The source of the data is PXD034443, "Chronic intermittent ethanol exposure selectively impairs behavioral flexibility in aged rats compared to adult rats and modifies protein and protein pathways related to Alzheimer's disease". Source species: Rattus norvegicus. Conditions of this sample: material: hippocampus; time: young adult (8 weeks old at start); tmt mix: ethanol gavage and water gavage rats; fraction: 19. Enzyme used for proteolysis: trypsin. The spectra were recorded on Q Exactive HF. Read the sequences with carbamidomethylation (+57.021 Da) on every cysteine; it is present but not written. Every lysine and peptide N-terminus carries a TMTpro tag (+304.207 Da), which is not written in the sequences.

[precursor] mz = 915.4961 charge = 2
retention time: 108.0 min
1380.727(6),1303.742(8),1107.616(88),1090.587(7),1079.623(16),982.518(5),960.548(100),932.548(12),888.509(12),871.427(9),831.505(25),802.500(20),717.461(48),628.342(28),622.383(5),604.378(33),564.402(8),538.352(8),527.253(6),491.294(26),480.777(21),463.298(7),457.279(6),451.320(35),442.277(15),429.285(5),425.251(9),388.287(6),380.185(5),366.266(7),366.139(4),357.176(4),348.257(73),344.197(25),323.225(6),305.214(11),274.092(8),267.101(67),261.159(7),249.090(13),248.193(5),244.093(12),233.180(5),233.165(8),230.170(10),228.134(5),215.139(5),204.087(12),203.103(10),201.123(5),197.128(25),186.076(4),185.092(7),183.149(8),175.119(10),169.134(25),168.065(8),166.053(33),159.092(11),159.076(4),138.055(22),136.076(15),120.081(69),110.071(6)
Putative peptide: WLLNEFPVFITM(+15.99) [high, 99%]
Precursor mass error: +1.0 ppm
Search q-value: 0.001
Measured neutral mass: 1828.978 Da
Ions assigned: 120.08: imm. F | 159.09: imm. W | 166.05: y1 | 169.13: internal PV-28 | 197.13: internal PV | 203.10: y2-64 | 215.14: internal IT | 228.13: internal LN | 233.17: internal FI-28 | 244.09: internal NE | 249.09: y2-18 | 261.16: internal FI | 267.10: y2 | 305.21: tag ion | 344.20: internal FPV | 357.18: internal LNE | 380.19: y3 | 457.28: internal PVFI | 463.30: a1 | 491.29: b1 | 527.25: y4 | 604.38: b2 | 717.46: b3 | 831.51: b4 | 932.55: a5 | 960.55: b5 | 1079.62: a6 | 1090.59: b6-17 | 1107.62: b6 | 1303.74: b8